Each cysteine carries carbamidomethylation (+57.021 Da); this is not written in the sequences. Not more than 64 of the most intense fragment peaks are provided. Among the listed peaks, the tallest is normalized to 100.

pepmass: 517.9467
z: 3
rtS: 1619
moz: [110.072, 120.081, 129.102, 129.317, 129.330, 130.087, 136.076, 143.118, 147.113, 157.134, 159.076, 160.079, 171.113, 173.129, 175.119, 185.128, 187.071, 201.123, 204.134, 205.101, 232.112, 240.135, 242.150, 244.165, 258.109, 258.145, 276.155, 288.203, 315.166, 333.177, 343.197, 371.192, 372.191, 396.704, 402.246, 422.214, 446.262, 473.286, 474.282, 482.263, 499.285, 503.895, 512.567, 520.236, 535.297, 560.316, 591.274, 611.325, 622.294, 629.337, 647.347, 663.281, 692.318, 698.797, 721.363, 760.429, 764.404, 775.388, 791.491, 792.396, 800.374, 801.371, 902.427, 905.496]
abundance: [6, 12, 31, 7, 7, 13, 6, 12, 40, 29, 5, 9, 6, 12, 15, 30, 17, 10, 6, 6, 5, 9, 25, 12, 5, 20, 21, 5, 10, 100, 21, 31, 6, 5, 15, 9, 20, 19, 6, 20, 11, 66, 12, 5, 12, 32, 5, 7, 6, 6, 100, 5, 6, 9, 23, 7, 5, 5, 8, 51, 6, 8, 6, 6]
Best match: AVNHLGEAISSANIR - 0.99
Formula: C65H110N22O22 | Precursor error: +1.1 ppm | Explained intensity: 35% | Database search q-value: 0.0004 | Protein match: Titin (PSYICH_LOCUS13344, A0A9P0D1M7) | Position in protein: 807-821 | Taxon: Psylliodes chrysocephalus | Observed mass: 1550.818 Da | Order taken from the database: A1-V2, N3-H4, G6-E7
Fragment assignments: {"imm. H": 110.07, "a2": 143.12, "b2": 171.11, "y1": 175.12, "GEA internal": 258.11, "y2": 288.20, "LGEA internal": 371.19, "b8^2": 396.70, "y3": 402.25, "b4": 422.21, "y4": 473.29, "b5": 535.30, "y5": 560.32, "y6-H2O": 629.34, "y6": 647.35, "b7": 721.36, "y7": 760.43, "a8": 764.40, "b8": 792.40}

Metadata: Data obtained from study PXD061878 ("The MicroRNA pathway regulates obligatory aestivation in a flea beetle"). Source organism: Psylliodes chrysocephalus. Experimental condition: material: whole body, adult females (pool of 4). Protease: trypsin. Instrument and fragmentation method: Q Exactive, HCD.